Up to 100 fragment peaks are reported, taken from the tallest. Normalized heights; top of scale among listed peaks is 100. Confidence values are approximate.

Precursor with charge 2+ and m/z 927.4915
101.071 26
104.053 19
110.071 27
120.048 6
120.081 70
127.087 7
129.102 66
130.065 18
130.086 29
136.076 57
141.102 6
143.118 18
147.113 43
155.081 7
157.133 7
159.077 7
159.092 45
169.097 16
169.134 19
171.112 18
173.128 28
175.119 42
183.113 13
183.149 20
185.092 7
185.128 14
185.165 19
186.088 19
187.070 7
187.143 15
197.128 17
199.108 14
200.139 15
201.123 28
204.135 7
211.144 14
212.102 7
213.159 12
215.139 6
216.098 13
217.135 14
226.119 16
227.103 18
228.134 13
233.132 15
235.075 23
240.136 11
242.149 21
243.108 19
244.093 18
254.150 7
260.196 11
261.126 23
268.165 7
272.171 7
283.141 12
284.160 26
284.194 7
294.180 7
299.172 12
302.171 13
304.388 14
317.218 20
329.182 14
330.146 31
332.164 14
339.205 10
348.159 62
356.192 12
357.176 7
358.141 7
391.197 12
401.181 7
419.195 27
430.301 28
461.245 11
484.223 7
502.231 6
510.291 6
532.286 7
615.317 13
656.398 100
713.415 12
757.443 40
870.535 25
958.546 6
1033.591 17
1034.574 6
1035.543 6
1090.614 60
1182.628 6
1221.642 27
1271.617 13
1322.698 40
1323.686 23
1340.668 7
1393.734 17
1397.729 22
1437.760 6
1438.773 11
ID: no reliable match
Precursor neutral mass: 1852.968 Da

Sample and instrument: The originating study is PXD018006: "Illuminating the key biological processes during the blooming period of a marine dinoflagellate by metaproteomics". The biological source of the sample is Prorocentrum donghaiense. Sample details: material: cells (field phytoplankton); setting: coastal sea, dinoflagellate bloom area; extract: tryptic peptides, high-pH reversed-phase fraction. The proteins had been digested by trypsin. Note that the data were acquired on Q Exactive HF with HCD fragmentation.